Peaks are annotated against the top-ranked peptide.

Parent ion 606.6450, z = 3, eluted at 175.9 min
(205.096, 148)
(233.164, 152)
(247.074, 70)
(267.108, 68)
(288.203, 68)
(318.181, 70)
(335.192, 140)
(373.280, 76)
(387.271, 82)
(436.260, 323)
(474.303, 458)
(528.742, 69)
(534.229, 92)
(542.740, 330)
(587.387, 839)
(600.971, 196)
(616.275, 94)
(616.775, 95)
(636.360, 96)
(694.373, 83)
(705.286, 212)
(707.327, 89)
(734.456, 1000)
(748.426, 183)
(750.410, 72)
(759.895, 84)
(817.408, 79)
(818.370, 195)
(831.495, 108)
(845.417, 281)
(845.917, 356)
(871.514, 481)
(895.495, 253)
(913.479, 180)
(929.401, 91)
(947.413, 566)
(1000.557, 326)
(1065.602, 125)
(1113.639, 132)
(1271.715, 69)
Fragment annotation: 288.203 is y(2)+, 387.271 is y(3)+, 474.303 is y(4)+, 587.387 is y(5)+, 734.456 is y(6)+, 871.514 is y(7)+, 436.260 is y(7)++, 1000.557 is y(8)+, 1113.639 is y(9)+, 1271.715 is y(11)+, 636.360 is y(11)++, 845.417 is y(15)++, 705.286 is b(7)+, 818.370 is b(8)+, 947.413 is b(9)+, 542.740 is b(10)++, 616.275 is b(11)++, 929.401 is b(9)-H2O+, 534.229 is b(10)-NH3++, 707.327 is b(13)-H2O++, 600.971 is precursor-NH3+++, 247.074 is int(DM), 267.108 is int(EH), 616.775 is b(11)++ M+1, 845.917 is y(15)++ M+1
Ranking: {"KGDMDSALEHFISVLR": "high, 99%"}
Modifications: none
Elemental formula: C79H128N22O25S
Matched intensity: 78%
Cleavages seen: 10 of 15
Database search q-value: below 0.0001
Protein match: Thioredoxin (CT1215, Q8KD40)
Residues: 214-229
Precursor neutral mass: 1816.913 Da
Order taken from the database: G2-D5, S6-A7, L15-R16
Likely also present: FGLFDM(+15.99)ILIK, 2+, precursor 606.84. Ions: 205.096 is b(2)+, 318.181 is b(3)+, 373.280 is y(3)+, 748.426 is y(6)+, 895.495 is y(7)+, 1065.602 is y(9)+

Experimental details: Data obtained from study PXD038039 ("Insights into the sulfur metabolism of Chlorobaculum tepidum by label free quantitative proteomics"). The origin of the sample is Chlorobaculum tepidum TLS. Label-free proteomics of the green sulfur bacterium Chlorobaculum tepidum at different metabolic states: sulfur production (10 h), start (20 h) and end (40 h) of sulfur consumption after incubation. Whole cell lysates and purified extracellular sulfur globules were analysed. The proteins had been digested by trypsin. Frag. method: HCD.